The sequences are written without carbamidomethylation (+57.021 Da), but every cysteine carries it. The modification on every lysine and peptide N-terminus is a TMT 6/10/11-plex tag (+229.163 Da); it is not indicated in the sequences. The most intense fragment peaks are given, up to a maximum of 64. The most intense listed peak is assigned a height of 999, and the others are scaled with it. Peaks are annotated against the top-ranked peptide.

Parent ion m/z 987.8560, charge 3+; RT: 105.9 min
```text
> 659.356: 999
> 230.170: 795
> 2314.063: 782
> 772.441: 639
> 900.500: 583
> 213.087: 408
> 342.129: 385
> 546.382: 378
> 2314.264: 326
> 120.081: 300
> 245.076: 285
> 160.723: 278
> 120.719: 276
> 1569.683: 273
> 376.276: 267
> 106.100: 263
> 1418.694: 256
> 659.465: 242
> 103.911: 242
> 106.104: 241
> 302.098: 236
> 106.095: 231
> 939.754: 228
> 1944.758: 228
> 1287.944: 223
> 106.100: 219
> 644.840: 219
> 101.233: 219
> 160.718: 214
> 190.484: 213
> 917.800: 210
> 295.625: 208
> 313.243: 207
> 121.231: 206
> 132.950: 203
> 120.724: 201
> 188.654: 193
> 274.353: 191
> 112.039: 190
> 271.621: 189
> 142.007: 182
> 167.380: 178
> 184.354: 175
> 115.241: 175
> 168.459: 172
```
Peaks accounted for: 120.081: Imm-F | 230.170: tag ion | 302.098: int ADD | 342.129: int PDE | 376.276: y_1 | 546.382: y_3 | 659.356: b_4 | 659.465: y_4 | 772.441: b_5 | 900.500: b_6
Candidates:
1) DSINIQPDEFADDVDAVASALGLK	0.90
Precursor mass error: +2.6 ppm
Matched intensity: 36%
Taxon: Drosophila melanogaster
Order not fixed by the main ion series: D1-N4, P7-A20, G22-L23

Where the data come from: The sample originates from Drosophila melanogaster. Recorded for this sample: material: whole embryos; time: 3-5 h after egg laying (post-MZT); extract: iPOND streptavidin pull-down of EdU-labelled nascent chromatin; multiplexed conditions: EdU pulse and thymidine chase replicates. The proteins underwent trypsin digestion. Fragmentation method: HCD.